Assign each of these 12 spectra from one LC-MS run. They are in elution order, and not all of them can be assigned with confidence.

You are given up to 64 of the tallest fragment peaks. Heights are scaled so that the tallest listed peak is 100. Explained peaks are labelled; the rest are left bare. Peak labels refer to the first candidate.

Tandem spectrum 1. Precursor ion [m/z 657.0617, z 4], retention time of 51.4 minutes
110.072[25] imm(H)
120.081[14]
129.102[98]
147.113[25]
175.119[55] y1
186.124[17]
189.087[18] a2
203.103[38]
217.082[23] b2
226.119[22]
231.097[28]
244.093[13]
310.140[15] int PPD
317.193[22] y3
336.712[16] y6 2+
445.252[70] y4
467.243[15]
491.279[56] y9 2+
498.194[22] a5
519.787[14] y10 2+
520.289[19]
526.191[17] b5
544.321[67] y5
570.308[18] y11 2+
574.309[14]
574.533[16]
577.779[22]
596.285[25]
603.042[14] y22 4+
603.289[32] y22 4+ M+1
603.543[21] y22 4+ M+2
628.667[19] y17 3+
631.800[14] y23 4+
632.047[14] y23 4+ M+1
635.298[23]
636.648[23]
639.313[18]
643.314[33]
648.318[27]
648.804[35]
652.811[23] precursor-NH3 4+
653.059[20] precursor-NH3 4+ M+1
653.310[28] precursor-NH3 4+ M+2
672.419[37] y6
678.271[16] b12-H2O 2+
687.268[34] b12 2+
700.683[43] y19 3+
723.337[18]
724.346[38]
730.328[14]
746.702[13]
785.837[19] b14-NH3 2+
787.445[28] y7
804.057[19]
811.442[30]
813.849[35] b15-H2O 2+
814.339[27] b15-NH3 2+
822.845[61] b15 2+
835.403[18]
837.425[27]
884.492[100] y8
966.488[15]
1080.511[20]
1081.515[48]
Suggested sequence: TDDGHSED[Methyl]RVC[Carbamidomethyl]SITGPPDKVQAAR 0.35; or TDDGHSE[Methyl]DRVC[Carbamidomethyl]SITGPPDKVQAAR 0.20; or TDDGHSEDR[Methyl]VC[Carbamidomethyl]SITGPPDKVQAAR 0.15; or TDD[Methyl]GHSEDRVC[Carbamidomethyl]SITGPPDKVQAAR 0.10

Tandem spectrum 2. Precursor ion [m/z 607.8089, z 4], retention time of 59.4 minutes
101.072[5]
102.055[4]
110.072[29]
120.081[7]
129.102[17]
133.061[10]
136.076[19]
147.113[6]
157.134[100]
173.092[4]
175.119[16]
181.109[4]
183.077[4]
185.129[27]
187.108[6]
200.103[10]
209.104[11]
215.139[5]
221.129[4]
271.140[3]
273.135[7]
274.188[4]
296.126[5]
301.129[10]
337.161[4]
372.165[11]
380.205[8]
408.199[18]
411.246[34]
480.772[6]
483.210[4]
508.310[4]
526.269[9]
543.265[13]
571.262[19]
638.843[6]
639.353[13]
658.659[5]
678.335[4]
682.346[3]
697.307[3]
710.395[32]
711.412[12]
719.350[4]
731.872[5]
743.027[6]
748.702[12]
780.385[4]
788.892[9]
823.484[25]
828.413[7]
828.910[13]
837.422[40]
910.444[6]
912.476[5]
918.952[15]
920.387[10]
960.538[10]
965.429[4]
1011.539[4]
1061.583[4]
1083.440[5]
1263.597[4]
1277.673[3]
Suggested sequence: no confident match

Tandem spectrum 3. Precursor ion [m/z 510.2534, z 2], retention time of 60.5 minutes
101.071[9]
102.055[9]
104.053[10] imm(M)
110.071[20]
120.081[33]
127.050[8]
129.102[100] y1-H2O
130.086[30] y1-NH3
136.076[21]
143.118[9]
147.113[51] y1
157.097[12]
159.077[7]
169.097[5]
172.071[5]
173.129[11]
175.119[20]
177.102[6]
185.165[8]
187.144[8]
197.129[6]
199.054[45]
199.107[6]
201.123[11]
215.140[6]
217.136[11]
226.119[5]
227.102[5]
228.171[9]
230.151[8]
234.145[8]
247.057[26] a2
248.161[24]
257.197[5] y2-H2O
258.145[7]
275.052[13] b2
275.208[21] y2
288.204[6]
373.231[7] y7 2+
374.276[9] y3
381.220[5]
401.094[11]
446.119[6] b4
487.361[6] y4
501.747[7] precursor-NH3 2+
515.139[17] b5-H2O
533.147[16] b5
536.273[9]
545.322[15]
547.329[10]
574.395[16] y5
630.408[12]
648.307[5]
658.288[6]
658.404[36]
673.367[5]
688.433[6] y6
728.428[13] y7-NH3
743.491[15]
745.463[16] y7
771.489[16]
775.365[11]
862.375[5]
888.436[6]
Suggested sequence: C[Pyro-carbamidomethyl]MGNSIVKK 0.75

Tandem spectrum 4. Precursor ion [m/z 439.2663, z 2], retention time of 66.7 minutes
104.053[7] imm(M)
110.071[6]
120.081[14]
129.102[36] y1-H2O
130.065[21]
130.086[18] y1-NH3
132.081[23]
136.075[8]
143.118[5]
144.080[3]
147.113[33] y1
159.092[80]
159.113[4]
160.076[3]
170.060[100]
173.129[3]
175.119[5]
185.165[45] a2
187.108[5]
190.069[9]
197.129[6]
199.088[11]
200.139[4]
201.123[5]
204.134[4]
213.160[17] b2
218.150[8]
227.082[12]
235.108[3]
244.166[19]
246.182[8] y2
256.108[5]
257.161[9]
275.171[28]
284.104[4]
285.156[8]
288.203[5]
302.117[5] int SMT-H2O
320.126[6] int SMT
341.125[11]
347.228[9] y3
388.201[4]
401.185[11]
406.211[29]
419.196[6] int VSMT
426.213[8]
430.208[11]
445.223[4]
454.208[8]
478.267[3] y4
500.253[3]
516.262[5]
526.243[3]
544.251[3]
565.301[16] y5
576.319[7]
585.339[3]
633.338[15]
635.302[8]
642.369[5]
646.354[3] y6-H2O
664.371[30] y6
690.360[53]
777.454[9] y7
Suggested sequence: VLVSMTVK via the M+1 peak 0.99
Formula: C39H73N9O11S; Bonds covered: 7 of 7

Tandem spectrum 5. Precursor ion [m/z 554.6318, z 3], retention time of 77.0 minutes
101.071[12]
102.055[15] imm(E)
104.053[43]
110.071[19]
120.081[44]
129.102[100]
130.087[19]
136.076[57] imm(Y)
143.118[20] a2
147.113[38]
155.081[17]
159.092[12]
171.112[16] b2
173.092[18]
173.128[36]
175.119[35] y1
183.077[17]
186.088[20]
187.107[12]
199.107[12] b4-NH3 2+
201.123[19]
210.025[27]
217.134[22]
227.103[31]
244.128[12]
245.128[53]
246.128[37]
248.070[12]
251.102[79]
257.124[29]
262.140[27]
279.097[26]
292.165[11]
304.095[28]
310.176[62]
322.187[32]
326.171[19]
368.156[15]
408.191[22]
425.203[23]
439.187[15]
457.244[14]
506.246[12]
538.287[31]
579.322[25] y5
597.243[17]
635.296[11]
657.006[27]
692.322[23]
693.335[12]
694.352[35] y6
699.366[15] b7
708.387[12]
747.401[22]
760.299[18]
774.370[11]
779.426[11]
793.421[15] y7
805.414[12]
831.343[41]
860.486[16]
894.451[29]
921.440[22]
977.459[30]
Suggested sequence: VAKN[Deamidated]EVGVAVDGALYR 0.70

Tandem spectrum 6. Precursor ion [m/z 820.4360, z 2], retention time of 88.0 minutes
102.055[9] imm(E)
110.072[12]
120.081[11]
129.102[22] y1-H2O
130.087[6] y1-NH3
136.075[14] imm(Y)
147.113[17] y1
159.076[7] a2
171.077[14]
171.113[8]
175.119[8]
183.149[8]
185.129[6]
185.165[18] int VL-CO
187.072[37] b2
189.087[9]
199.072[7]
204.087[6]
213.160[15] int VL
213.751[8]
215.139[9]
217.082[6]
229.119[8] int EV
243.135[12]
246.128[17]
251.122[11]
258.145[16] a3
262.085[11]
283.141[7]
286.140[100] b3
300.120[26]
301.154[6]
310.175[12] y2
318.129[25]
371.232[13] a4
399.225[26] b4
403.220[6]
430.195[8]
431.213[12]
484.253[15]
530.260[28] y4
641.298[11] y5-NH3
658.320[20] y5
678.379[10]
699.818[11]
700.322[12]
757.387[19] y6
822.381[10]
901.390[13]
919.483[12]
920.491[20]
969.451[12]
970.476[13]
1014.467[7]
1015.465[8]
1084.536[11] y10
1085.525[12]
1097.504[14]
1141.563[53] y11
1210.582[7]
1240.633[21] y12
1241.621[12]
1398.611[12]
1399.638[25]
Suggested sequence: GEVLVGGGNVVQGYYK via the M+1 peak 0.90
Formula: C74H115N19O23; Bonds covered: 10 of 15

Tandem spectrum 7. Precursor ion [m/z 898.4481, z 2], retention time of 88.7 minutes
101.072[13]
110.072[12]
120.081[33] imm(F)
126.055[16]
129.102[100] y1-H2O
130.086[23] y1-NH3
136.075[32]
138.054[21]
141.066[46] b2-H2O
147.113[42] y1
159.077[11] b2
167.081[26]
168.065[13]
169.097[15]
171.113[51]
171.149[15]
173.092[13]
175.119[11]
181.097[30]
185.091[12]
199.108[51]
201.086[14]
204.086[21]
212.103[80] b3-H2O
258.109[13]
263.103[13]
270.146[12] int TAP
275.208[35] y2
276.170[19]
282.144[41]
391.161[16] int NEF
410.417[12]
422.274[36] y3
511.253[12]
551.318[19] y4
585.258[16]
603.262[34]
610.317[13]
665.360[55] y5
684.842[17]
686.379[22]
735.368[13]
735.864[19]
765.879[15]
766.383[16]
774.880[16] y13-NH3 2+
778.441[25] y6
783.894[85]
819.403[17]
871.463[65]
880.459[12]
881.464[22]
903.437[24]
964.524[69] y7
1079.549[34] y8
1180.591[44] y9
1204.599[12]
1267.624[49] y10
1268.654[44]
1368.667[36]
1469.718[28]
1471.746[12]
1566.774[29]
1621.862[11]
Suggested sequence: GTAPNSSTDWINEFKK via the M+1 peak 0.80; or GTAPN[Deamidated]SSTDWINEFKK 0.05

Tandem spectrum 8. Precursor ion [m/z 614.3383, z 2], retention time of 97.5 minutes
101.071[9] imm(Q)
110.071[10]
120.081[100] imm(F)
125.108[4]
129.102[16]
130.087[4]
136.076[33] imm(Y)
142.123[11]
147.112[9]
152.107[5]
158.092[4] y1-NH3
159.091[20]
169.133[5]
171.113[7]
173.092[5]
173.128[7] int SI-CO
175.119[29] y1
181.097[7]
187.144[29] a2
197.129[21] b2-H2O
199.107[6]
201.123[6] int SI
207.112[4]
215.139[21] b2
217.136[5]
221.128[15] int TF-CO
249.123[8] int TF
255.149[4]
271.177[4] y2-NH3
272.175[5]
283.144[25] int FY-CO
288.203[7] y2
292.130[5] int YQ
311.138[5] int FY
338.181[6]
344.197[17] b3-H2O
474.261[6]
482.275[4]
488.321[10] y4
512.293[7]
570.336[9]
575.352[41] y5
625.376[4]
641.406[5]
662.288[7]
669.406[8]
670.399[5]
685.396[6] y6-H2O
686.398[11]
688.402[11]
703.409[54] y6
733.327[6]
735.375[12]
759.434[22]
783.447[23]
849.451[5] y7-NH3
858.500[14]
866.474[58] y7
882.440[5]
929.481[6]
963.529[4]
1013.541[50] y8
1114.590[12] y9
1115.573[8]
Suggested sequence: LTFYQSSILR 0.99
Formula: C57H90N14O16; Bonds covered: 8 of 9; Termini: one end was not made by the enzyme

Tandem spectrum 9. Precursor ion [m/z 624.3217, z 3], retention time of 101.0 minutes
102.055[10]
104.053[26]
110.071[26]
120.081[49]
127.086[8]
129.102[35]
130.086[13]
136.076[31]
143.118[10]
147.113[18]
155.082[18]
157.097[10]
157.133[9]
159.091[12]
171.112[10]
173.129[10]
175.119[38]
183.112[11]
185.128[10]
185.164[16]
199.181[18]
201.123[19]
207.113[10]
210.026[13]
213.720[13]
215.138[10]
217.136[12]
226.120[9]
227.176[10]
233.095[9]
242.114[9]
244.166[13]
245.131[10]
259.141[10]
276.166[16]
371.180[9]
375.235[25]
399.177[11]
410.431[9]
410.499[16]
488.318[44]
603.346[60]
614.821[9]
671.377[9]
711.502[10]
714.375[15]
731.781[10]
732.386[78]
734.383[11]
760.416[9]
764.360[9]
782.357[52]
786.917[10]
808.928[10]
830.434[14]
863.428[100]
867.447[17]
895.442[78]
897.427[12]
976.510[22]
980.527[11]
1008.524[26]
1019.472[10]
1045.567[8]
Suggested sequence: unidentified

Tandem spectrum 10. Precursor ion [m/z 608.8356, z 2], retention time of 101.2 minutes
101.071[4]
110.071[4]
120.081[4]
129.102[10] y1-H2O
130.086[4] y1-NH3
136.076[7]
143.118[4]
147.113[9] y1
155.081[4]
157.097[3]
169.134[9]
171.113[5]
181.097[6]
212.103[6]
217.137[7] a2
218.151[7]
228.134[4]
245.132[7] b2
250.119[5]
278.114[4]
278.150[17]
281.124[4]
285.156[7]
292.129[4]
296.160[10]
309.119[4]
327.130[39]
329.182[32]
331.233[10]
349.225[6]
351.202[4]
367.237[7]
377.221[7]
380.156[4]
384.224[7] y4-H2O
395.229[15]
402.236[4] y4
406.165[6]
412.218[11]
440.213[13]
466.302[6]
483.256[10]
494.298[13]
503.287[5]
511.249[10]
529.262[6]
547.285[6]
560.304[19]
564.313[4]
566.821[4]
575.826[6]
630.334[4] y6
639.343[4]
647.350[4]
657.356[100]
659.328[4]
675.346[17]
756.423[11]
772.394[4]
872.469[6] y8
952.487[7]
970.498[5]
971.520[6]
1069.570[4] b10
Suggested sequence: LMVLEIDTGPK via the M+1 peak 0.55

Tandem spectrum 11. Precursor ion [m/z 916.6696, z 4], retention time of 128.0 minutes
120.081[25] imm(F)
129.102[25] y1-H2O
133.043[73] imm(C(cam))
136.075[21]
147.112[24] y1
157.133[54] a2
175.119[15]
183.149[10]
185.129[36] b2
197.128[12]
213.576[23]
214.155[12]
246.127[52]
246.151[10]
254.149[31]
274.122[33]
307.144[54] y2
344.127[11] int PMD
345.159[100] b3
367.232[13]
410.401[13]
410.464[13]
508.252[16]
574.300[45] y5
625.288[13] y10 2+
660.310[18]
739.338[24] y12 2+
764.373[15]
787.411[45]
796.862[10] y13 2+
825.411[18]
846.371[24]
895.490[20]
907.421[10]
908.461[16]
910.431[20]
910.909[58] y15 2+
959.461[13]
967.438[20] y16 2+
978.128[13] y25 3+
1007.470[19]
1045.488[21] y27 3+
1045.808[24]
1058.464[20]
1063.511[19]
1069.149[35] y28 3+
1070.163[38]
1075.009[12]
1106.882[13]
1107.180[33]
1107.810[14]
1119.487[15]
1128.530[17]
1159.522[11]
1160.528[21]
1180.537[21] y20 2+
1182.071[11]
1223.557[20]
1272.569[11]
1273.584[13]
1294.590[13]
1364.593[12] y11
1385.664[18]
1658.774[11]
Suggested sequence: ALC[Carbamidomethyl]IADSGFRPDPDTLLPMDIDEC[Carbamidomethyl]RETPGIC[Carbamidomethyl]K via the M+1 peak 0.60; or ALC[Carbamidomethyl]IADSGFR[Deamidated]PDPDTLLPMDIDEC[Carbamidomethyl]RETPGIC[Carbamidomethyl]K 0.15

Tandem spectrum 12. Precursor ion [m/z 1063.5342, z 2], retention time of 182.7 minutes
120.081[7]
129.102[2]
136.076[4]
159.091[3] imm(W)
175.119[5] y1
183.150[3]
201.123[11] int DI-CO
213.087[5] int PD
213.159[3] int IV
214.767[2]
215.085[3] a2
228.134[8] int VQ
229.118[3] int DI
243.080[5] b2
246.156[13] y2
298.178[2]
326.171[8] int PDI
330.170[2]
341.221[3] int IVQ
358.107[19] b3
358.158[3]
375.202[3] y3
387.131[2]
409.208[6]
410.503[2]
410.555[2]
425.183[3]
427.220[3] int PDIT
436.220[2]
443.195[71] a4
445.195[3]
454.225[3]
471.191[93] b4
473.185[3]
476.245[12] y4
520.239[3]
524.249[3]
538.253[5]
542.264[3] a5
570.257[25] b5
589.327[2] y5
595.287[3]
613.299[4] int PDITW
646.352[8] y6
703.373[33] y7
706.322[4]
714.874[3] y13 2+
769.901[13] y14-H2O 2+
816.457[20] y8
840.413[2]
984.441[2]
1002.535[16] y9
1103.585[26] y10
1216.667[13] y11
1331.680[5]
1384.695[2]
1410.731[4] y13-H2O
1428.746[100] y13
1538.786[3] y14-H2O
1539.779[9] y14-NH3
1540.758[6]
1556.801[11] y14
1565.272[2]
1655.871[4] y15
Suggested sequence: C[Pyro-carbamidomethyl]VDIVQPDITWLGGITEAR 0.75

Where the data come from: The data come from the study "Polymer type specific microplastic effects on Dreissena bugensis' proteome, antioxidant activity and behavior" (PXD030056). Sample: Dreissena rostriformis bugensis. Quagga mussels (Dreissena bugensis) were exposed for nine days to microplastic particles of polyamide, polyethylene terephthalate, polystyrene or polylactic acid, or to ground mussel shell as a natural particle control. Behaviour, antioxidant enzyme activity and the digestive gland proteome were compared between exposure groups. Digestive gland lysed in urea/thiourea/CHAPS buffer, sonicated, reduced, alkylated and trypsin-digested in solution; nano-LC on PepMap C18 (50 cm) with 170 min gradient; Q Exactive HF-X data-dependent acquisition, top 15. Experimental condition: material: digestive gland. The digest was prepared with trypsin. Mass spectrometer used: Q Exactive HF-X.